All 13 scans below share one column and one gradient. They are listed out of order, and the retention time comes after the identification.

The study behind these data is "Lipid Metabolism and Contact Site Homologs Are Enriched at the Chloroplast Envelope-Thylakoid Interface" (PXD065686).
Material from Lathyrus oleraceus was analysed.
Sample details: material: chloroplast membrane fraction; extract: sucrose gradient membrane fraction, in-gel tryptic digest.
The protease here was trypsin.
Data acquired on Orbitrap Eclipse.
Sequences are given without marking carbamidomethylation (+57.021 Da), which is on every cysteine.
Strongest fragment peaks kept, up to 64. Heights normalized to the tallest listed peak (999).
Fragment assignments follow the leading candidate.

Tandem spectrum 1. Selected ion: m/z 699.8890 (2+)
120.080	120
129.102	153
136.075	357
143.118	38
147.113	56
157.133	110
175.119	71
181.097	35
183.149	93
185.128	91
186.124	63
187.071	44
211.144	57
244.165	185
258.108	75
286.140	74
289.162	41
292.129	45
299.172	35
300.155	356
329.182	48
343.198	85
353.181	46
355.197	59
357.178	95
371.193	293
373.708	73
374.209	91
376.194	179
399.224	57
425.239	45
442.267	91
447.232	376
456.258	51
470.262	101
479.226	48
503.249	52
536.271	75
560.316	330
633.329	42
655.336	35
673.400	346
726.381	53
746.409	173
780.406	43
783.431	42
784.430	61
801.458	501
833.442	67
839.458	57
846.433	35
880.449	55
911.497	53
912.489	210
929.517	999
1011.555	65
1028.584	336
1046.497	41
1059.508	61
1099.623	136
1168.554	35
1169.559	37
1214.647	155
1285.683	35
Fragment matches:
y1 +R 175.119
y2 +N 289.162
y3 +S 376.194
y4 +A 447.232
y5 +L 560.316
y6 +L 673.400
y7 +Q 801.458
y8 +Q 929.517
y9 +V 1028.584
y10 +A 1099.623
y11 +D 1214.647
y12 +A 1285.683
b2 +LA 185.128
b3 +D 300.155
b4 +A 371.193
b5 +V 470.262
b7 +QQ 726.381
b8 +L 839.458
y7-NH3 784.430
y8-H2O 911.497
y8-NH3 912.489
y8-H2O^2 456.258
y9-NH3 1011.555
b4-H2O 353.181
a2 157.133
a4 343.198
a5 442.267
internal AD 187.071
internal ADA 258.108
internal DAV 286.140
internal AVQ 299.172
internal ADAV 357.178
Possible peptides:
#1 LADAVQQLLASNR 99%
Retention time: 75.3 min

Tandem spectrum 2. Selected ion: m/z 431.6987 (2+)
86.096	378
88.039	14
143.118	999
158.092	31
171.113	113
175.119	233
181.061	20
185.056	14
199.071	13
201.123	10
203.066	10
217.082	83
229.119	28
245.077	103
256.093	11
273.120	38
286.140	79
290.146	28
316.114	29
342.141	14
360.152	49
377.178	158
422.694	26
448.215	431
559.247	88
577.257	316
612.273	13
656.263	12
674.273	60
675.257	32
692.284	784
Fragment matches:
y1 +R 175.119
y2 +D 290.146
y3 +S 377.178
y4 +A 448.215
y5 +E 577.257
y6 +D 692.284
b2 +GL 171.113
b3 +D 286.140
y1-NH3 158.092
y2-NH3 273.120
y3-NH3 360.152
y5-H2O 559.247
y6-H2O 674.273
y6-NH3 675.257
a2 143.118
precursor-H2O^2 422.694
internal SD-H2O 185.056
internal LD-CO 201.123
internal SD 203.066
internal DE-CO 217.082
internal LD 229.119
internal DE 245.077
internal DEA 316.114
Imm-L/I 86.096
Imm-D 88.039
Possible peptides:
#1 GLDEASDR 99%
Retention time: 12.8 min

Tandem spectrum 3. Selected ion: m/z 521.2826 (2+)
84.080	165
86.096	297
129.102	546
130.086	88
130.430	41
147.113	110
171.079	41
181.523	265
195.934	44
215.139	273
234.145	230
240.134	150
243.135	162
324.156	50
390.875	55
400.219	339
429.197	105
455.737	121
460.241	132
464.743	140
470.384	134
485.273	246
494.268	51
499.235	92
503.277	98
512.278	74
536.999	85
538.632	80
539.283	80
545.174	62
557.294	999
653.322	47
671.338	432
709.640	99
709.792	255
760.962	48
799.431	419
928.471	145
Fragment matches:
y1 +K 147.113
y2 +S 234.145
y4 +PE 460.241
y5 +P 557.294
y6 +N 671.338
y7 +K 799.431
y7^2 400.219
y8 +E 928.471
y8^2 464.743
b2 +IE 243.135
b4 +KN 485.273
y1-H2O 129.102
y1-NH3 130.086
y5-H2O 539.283
y6-H2O 653.322
y8-H2O^2 455.737
a2 215.139
precursor-H2O^2 512.278
internal PPE 324.156
Imm-K-NH3 84.080
Imm-L/I 86.096
Possible peptides:
#1 IEKNPPESK 99%
Retention time: 11.0 min

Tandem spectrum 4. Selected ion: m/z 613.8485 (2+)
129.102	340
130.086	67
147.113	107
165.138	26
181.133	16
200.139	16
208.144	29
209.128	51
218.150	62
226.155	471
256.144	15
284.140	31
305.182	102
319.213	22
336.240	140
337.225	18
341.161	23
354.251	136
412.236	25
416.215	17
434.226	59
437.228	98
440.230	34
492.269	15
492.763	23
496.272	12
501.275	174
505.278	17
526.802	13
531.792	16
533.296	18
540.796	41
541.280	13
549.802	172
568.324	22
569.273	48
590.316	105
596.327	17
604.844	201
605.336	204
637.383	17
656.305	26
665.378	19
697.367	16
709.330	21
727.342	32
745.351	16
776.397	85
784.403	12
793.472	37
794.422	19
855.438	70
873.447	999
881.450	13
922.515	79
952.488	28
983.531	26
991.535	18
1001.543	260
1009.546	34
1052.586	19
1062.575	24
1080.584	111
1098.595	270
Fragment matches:
y1 +K 147.113
y2 +A 218.150
y3 +S 305.182
y4 +E 434.226
y5 +V 533.296
y6 +G 590.316
y7 +W 776.397
y8 +P 873.447
y8^2 437.228
y9 +K 1001.543
y9^2 501.275
y10 +P 1098.595
y10^2 549.802
b2 +KP 226.155
b3 +K 354.251
b5 +PW 637.383
b7 +GV 793.472
b8 +E 922.515
b9 +S 1009.546
b9^2 505.278
b10 +A 1080.584
b10^2 540.796
y1-H2O 129.102
y1-NH3 130.086
y2-H2O 200.139
y4-H2O 416.215
y8-H2O 855.438
y9-H2O 983.531
y9-H2O^2 492.269
y9-NH3^2 492.763
b2-H2O 208.144
b2-NH3 209.128
b3-H2O 336.240
b3-NH3 337.225
b9-H2O 991.535
b9-H2O^2 496.272
b10-H2O 1062.575
b10-H2O^2 531.792
a10 1052.586
precursor-H2O^2 604.844
precursor-NH3^2 605.336
internal PW-CO 256.144
internal PW 284.140
internal PWG 341.161
internal KPW 412.236
internal PWGV 440.230
internal PWGVE 569.273
internal PWGVES 656.305
internal PKPWGV 665.378
Possible peptides:
#1 KPKPWGVESAK 99%
Retention time: 15.1 min

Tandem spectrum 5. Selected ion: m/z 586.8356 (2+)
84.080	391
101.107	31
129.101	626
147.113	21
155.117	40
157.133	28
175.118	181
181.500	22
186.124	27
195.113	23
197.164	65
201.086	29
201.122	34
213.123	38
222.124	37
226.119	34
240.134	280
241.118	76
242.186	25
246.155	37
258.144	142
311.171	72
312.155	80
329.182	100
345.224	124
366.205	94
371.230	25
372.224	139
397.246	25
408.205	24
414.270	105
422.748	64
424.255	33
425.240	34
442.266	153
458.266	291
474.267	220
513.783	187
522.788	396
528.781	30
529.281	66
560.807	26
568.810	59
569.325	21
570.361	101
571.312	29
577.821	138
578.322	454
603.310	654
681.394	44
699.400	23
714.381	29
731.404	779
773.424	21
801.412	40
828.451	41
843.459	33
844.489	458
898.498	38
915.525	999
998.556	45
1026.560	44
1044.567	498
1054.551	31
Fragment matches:
y1 +R 175.118
y2 +A 246.155
y3 +V 345.224
y4 +E 474.267
y5 +E 603.310
y6 +K 731.404
y6^2 366.205
y7 +L 844.489
y7^2 422.748
y8 +A 915.525
y8^2 458.266
y9 +E 1044.567
y9^2 522.788
b2 +KE 258.144
b3 +A 329.182
b4 +L 442.266
b5 +K 570.361
b6 +E 699.400
b7 +E 828.451
b9 +VA 998.556
y6-NH3 714.381
y8-NH3 898.498
y9-H2O 1026.560
y9-H2O^2 513.783
b2-H2O 240.134
b2-NH3 241.118
b3-H2O 311.171
b3-NH3 312.155
b4-H2O 424.255
b4-NH3 425.240
b6-H2O 681.394
a1 101.107
a4 414.270
precursor-NH3^2 578.322
internal EA 201.086
internal LK 242.186
internal LKE 371.230
Imm-K-NH3 84.080
Possible peptides:
#1 KEALKEEVAR 99%
Retention time: 13.3 min

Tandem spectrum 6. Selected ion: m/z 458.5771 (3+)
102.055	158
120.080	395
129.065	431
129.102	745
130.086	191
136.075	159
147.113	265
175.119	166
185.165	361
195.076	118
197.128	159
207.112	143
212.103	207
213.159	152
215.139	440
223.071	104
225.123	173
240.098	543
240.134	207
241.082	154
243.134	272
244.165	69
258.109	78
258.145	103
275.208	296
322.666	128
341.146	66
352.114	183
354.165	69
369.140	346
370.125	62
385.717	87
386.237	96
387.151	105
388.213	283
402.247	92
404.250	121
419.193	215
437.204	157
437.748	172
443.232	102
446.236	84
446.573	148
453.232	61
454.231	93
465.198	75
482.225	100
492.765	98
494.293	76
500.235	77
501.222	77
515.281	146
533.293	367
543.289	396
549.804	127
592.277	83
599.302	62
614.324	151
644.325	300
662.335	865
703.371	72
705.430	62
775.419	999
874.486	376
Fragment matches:
y1 +K 147.113
y2 +K 275.208
y3 +E 404.250
y4 +E 533.293
y5 +E 662.335
y6 +L 775.419
y6^2 388.213
y7 +V 874.486
y7^2 437.748
y8^2 +I 494.293
b2 +EQ 258.109
b3 +E 387.151
b4 +I 500.235
b5 +V 599.302
y1-H2O 129.102
y1-NH3 130.086
y3-H2O 386.237
y4-H2O 515.281
y4-H2O^2 258.145
y5-H2O 644.325
y5-H2O^2 322.666
y9-H2O^2 549.804
y10-NH3^2 614.324
b2-H2O 240.098
b2-NH3 241.082
b3-H2O 369.140
b3-NH3 370.125
b4-H2O 482.225
a1 102.055
internal IV-CO 185.165
internal IV 213.159
internal EI-CO 215.139
internal EI-H2O 225.123
internal EI 243.134
internal LEEE 501.222
Possible peptides:
#1 EQEIVLEEEKK 99%
Retention time: 25.2 min

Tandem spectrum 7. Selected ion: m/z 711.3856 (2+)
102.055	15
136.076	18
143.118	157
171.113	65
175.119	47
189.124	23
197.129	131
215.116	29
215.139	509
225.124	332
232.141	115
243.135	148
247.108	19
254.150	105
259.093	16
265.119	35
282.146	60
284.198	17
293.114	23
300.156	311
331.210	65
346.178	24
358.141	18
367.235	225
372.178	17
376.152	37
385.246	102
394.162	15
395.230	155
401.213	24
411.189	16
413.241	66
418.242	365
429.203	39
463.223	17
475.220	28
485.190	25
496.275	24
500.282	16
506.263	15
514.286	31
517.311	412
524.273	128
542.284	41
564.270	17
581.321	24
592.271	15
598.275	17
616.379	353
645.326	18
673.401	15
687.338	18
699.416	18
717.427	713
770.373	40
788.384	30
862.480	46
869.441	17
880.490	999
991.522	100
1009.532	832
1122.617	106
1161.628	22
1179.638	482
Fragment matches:
y1 +R 175.119
y2 +G 232.141
y3 +V 331.210
y4 +S 418.242
y5 +V 517.311
y6 +V 616.379
y7 +T 717.427
y8 +Y 880.490
y9 +E 1009.532
y10 +L 1122.617
y11 +G 1179.638
b2 +EL 243.135
b3 +G 300.156
b4 +L 413.241
b5 +E 542.284
y2-NH3 215.116
y4-NH3 401.213
y5-NH3 500.282
y7-H2O 699.416
y8-H2O 862.480
y9-H2O 991.522
y11-H2O 1161.628
y11-H2O^2 581.321
b2-H2O 225.124
b3-H2O 282.146
b4-H2O 395.230
b5-H2O 524.273
b6-H2O 687.338
b7-H2O 788.384
a1 102.055
a2 215.139
a4 385.246
a5 514.286
internal LG-CO 143.118
internal LG 171.113
internal YT-H2O 247.108
internal YT 265.119
internal LGL 284.198
internal EY 293.114
internal EYT-H2O 376.152
internal EYT 394.162
internal GLEY 463.223
Imm-Y 136.076
Possible peptides:
#1 ELGLEYTVVSVGR 99%
Retention time: 78.8 min

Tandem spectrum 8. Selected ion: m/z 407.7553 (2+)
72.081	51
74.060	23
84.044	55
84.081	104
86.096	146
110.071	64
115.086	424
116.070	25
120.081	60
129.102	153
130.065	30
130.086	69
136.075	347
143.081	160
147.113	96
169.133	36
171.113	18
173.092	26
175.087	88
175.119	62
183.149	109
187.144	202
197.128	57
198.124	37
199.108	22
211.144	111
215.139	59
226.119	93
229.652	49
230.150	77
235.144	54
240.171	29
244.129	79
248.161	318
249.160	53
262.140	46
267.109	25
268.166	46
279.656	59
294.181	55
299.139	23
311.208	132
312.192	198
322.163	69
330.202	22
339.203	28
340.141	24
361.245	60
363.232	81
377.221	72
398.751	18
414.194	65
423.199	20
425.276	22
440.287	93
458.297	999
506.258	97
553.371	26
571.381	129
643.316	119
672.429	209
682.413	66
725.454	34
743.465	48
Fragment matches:
y1 +K 147.113
y2 +T 248.161
y3 +L 361.245
y4 +P 458.297
y4^2 229.652
y5 +L 571.381
y6 +T 672.429
y7 +A 743.465
b2 +AA 143.081
b3 +T 244.129
y1-H2O 129.102
y1-NH3 130.086
y2-H2O 230.150
y4-H2O 440.287
y5-H2O 553.371
y7-H2O 725.454
y7-H2O^2 363.232
b3-H2O 226.119
b4-H2O 339.203
a2 115.086
precursor-H2O^2 398.751
internal AT 173.092
internal LP-CO 183.149
internal TL-CO 187.144
internal TL-H2O 197.128
internal LP 211.144
internal TL 215.139
internal TLP-H2O 294.181
internal TLP 312.192
internal TLPL 425.276
Imm-T 74.060
Imm-K-NH3 84.081
Imm-L/I 86.096
Possible peptides:
#1 AATLPLTK 99%
Retention time: 29.8 min

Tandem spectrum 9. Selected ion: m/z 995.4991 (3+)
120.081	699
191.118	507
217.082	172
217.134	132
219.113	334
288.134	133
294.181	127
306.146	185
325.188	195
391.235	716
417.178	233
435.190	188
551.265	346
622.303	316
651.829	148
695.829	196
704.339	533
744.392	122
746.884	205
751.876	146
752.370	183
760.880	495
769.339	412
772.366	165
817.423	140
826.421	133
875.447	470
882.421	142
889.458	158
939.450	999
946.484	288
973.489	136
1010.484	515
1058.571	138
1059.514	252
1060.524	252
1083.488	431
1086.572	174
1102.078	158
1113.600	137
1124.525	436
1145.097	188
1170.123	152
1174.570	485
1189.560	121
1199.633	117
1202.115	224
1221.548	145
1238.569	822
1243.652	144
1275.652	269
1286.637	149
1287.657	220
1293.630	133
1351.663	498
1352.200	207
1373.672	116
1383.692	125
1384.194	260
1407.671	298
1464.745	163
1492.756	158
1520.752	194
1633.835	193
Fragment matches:
y2 +FK 294.181
y3 +P 391.235
y4 +C 551.265
y5 +A 622.303
y6 +M[Oxidation] 769.339
y7 +I 882.421
y8 +G 939.450
y9 +A 1010.484
y10 +N 1124.525
y11 +N 1238.569
y12 +I 1351.663
y13 +L 1464.745
y21^2 1145.097
y22^2 +N 1202.115
y23^2 +F 1275.652
y25^2 +SE 1383.692
b2 +FA 219.113
b3 +S 306.146
b4 +E 435.190
b10 1083.488
b12 +PL 1293.630
b13 +N 1407.671
b13^2 704.339
b14 +I 1520.752
b14^2 760.880
b15 +L 1633.835
b15^2 817.423
y8-CH4SO 875.447
y9-CH4SO 946.484
y10-CH4SO 1060.524
y11-CH4SO 1174.570
y11-NH3 1221.548
y12-CH4SO 1287.657
y22-CH4SO^2 1170.123
y23-CH4SO^2 1243.652
b3-H2O 288.134
b4-H2O 417.178
b13-NH3^2 695.829
b14-H2O^2 751.876
b14-NH3^2 752.370
a2 191.118
a14 1492.756
internal SE 217.082
internal PLN 325.188
Imm-F 120.081
y25^2+i 1384.194
Possible peptides:
#1 FASEFNSSGRPLNILINNAGIM[Oxidation]ACPFK 99%
Retention time: 93.9 min

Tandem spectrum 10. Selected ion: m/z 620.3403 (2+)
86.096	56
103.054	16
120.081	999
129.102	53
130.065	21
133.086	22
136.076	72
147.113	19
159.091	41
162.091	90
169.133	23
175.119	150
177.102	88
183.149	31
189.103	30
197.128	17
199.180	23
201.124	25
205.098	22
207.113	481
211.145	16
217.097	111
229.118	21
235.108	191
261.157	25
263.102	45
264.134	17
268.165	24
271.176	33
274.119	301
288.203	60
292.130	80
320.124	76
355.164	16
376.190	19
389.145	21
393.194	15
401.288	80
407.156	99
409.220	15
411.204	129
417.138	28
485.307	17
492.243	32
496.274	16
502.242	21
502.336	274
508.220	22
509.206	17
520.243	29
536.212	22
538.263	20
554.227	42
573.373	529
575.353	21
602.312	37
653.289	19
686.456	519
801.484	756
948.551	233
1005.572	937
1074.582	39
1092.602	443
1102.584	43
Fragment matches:
y1 +R 175.119
y2 +I 288.203
y3 +L 401.288
y4 +T 502.336
y5 +A 573.373
y6 +L 686.456
y7 +D 801.484
y8 +F 948.551
y9 +G 1005.572
y10 +S 1092.602
b2 +FS 235.108
b3 +G 292.130
b5 +FD 554.227
y2-NH3 271.176
y4-NH3 485.307
b2-H2O 217.097
b3-H2O 274.119
b5-H2O 536.212
a2 207.113
a3 264.134
internal GF-CO 177.102
internal DL-CO 201.124
internal GF 205.098
internal DL 229.118
internal FD 263.102
internal GFD 320.124
internal FDL 376.190
internal SGFD 407.156
Imm-L/I 86.096
Imm-F 120.081
Possible peptides:
#1 FSGFDLATLIR 99%
Retention time: 101.3 min

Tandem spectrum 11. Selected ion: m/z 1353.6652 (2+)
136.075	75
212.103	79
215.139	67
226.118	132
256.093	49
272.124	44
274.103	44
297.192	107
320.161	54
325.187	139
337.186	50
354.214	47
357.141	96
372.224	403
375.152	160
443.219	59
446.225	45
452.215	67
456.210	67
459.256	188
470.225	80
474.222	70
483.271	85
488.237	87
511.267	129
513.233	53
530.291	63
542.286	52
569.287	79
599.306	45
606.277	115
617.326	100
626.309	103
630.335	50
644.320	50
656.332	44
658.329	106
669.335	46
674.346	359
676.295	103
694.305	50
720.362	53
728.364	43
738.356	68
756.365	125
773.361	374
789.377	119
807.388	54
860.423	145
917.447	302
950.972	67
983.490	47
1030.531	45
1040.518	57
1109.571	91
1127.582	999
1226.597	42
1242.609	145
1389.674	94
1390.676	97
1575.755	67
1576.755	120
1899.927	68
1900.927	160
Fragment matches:
y3 +PQK 372.224
y4 +S 459.256
y5 +A 530.291
y6 +S 617.326
y7 +G 674.346
y8 +W 860.423
y9 +G 917.447
y10 +L 1030.531
y11 +P 1127.582
y12 +D 1242.609
y13 +F 1389.674
y14 +W 1575.755
y18 1899.927
b2 +LT 215.139
b5 +GTD 488.237
b7 +VG 644.320
b8 +Y 807.388
y3-H2O 354.214
y7-H2O 656.332
y11-H2O 1109.571
b5-H2O 470.225
b6-H2O 569.287
b7-H2O 626.309
b8-H2O 789.377
internal PGG 212.103
internal PQ 226.118
internal GTD-H2O 256.093
internal DVG 272.124
internal GTD 274.103
internal VGY 320.161
internal PGGL 325.187
internal TGTD 375.152
internal PGGLW 511.267
internal PGGLWF 658.329
Imm-Y 136.075
y13+i 1390.676
y14+i 1576.755
Possible peptides:
#1 LTGTDVGYPGGLWFDPLGWGSASPQK 99%
Retention time: 111.8 min

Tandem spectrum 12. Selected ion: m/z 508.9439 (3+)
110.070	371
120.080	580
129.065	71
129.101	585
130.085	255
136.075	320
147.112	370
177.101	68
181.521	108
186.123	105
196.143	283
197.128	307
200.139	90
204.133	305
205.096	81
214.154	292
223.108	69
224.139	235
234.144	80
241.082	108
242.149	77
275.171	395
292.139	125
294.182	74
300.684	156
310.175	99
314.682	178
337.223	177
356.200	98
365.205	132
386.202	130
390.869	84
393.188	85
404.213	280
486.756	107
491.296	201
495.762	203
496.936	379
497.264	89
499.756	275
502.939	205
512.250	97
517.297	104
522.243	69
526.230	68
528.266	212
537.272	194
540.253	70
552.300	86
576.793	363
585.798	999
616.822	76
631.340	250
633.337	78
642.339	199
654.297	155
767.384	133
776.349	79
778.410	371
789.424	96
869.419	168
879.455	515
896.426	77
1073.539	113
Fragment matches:
y1 +K 147.112
y2 +G 204.133
y3 +A 275.171
y4 +E 404.213
y5 +I 517.297
y6 +N 631.340
y7 +F 778.410
y8 +T 879.455
y10 +GH 1073.539
y10^2 537.272
y11^2 +P 585.798
y11^3 390.869
y12^2 +L 642.339
b2 +QL 242.149
y1-H2O 129.101
y1-NH3 130.085
y2-H2O 186.123
y4-H2O 386.202
y9-H2O^2 499.756
y10-H2O^2 528.266
y11-H2O^2 576.793
y12-H2O^2 633.337
b2-H2O 224.139
b3-H2O 337.223
b5-H2O 491.296
b6-H2O^2 314.682
b7-H2O^2 365.205
b9-H2O^2 495.762
b10-H2O^2 552.300
b11-H2O^2 616.822
a2 214.154
precursor-H2O^3 502.939
internal AG 129.065
internal PGH 292.139
internal PGHT 393.188
internal PGHTF 540.253
internal PGHTFN 654.297
Imm-H 110.070
Imm-F 120.080
Possible peptides:
#1 QLLPGHTFNIEAGK 99%
Retention time: 58.9 min

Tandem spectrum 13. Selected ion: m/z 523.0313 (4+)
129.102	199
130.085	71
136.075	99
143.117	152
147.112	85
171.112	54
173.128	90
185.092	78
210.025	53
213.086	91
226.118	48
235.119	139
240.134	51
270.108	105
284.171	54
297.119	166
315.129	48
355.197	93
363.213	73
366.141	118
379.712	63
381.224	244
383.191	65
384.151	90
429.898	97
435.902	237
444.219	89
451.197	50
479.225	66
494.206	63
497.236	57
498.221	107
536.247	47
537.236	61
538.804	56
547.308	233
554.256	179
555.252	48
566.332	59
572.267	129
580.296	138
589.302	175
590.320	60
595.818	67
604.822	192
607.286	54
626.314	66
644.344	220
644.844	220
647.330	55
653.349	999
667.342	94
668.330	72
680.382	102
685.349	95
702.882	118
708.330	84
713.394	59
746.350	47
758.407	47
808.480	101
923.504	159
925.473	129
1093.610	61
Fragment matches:
y1 +K 147.112
y2 +H 284.171
y3 +P 381.224
y6 +NGK 680.382
y7 +K 808.480
y8 +D 923.504
y10 +GI 1093.610
y10^2 547.308
y11^2 +D 604.822
y12^2 +P 653.349
y12^3 435.902
y13^2 +V 702.882
b3 +EGQ 315.129
b6 +SIG 572.267
b7 +I 685.349
y1-H2O 129.102
y1-NH3 130.085
y3-H2O 363.213
y11-H2O^2 595.818
y12-H2O^2 644.344
b3-H2O 297.119
b4-H2O 384.151
b5-H2O 497.236
b5-NH3 498.221
b6-H2O 554.256
b7-H2O 667.342
b7-NH3 668.330
internal IG-CO 143.117
internal IG 171.112
internal PD-CO 185.092
internal PD 213.086
internal PH 235.119
internal PDG 270.108
internal PDGI 383.191
internal PDGIDK 626.314
y12-H2O^2+i 644.844
Possible peptides:
#1 EGQSIGIVPDGIDKNGKPHK 99%
Retention time: 34.7 min